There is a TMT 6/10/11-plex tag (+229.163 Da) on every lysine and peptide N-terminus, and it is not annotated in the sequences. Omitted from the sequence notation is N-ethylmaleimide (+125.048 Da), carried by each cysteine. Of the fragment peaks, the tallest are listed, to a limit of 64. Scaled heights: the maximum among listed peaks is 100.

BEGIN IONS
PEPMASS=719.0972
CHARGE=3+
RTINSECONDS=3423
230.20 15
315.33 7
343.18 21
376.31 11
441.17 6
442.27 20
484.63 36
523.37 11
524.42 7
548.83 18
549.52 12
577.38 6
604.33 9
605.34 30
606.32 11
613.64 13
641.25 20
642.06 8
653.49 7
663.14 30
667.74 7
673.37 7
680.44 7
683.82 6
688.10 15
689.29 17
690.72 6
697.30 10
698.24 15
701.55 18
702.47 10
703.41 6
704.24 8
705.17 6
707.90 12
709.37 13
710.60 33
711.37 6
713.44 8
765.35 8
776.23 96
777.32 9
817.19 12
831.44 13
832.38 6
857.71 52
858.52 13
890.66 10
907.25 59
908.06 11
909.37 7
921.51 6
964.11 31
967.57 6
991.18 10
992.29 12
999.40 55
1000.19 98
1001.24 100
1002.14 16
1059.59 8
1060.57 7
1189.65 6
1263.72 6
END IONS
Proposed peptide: LVYPEVEESKFK - 0.99
PTMs: only the fixed ones | Chemical formula: C93[13C]12H166N17[15N]3O27 | Calculated mass: 2154.2545 Da | Mass error: +7.1 ppm | From protein: Sodium/nucleoside cotransporter 2 (Slc28a2, O88627)
Labelled peaks: y9++ (776.23) | y11++ (907.25) | y10++ (857.71) | y4++ (484.63) | y7++ (663.14) | b3 (605.34) | b1 (343.18) | b2 (442.27) | y5++ (548.83) | b5 (831.44) | y6++ (613.64) | b10++ (817.19) | y1 (376.31) | y2 (523.37) | b3 iso1 (606.32) | b11++ (890.66) | y6-H2O++ (604.33) | b7 (1059.59) | a1 (315.33) | y4 (967.57) | a3 (577.38) | b5 iso1 (832.38)

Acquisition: The biological source of the sample is Mus musculus. The peptides result from digestion with trypsin. How were the spectra acquired? On LTQ Orbitrap Velos, using CID. Fragment masses are of low resolution, good to about 0.5 m/z.